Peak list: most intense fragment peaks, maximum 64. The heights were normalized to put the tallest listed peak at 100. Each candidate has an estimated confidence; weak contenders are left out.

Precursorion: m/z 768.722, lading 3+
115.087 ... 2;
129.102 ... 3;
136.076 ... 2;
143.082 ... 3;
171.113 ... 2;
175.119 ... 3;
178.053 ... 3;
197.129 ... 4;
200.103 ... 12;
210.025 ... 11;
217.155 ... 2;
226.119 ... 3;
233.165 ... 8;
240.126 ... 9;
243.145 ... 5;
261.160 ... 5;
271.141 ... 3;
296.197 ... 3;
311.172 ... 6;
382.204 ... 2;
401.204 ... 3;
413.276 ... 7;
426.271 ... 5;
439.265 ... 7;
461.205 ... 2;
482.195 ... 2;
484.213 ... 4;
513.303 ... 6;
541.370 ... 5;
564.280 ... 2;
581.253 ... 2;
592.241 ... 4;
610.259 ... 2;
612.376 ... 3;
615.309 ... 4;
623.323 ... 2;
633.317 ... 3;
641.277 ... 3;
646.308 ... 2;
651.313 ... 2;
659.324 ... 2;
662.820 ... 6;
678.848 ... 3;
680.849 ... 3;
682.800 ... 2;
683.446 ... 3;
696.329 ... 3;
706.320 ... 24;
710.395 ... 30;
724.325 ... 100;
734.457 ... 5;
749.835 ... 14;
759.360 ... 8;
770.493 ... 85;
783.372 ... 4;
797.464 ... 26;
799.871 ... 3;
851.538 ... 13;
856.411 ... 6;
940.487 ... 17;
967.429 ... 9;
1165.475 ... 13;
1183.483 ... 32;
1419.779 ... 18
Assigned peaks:
115.09 → a2
143.08 → b2
200.10 → b3
217.16 → y2
243.15 → a4
271.14 → b4
413.28 → y4
426.27 → y9^2
541.37 → y5
683.45 → y7
851.54 → y9
Match: AAGAPLESHSNSDSEPAAAKPVVV
Probability: 90%
Molecular formula: C98H158N28O36; Theoretical neutral mass: 2303.1394 Da; Protein: Nitrate/nitrite transporter (CHLRE_09g410850v5, A0A2K3DFM1); Residues: 508-531; Taxon: Chlamydomonas reinhardtii; Observed mass: 2303.144 Da

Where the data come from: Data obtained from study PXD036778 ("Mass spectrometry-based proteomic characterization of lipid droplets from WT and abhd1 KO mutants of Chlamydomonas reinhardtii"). The sample under study is from Chlamydomonas reinhardtii. Sample details: material: isolated lipid droplets; treatment: nitrogen starvation; genotype: abhd1-1 knockout. Digestion protease: trypsin. What were the spectra measured on? Q Exactive HF.